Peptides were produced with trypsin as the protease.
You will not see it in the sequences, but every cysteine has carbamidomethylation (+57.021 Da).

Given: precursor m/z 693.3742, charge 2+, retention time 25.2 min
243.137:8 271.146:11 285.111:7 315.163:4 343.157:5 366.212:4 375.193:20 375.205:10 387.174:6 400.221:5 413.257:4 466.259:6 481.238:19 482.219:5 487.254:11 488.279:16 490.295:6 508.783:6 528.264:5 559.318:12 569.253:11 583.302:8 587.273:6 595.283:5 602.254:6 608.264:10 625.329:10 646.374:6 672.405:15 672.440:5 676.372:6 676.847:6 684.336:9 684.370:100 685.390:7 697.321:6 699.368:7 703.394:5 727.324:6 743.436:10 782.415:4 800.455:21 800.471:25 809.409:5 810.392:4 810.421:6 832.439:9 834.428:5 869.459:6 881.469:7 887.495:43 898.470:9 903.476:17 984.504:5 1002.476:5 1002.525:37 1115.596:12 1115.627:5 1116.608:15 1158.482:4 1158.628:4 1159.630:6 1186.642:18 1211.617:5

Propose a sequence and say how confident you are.
- QAALDSGALAIAER 0.99

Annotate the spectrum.
* 366.212 = b4-H2O
* 375.193 = y3
* 481.238 = b5-H2O
* 482.219 = b5-NH3
* 488.279 = y4
* 559.318 = y5
* 569.253 = b6-NH3
* 672.405 = y6
* 684.370 = p-H2O(2+)
* 697.321 = b8-NH3
* 743.436 = y7
* 800.455 = y8
* 809.409 = b9-H2O
* 810.392 = b9-NH3
* 887.495 = y9
* 898.470 = b10
* 984.504 = y10-H2O
* 1002.525 = y10
* 1115.596 = y11
* 1116.608 = y11 M+1
* 1186.642 = y12
* 1211.617 = b13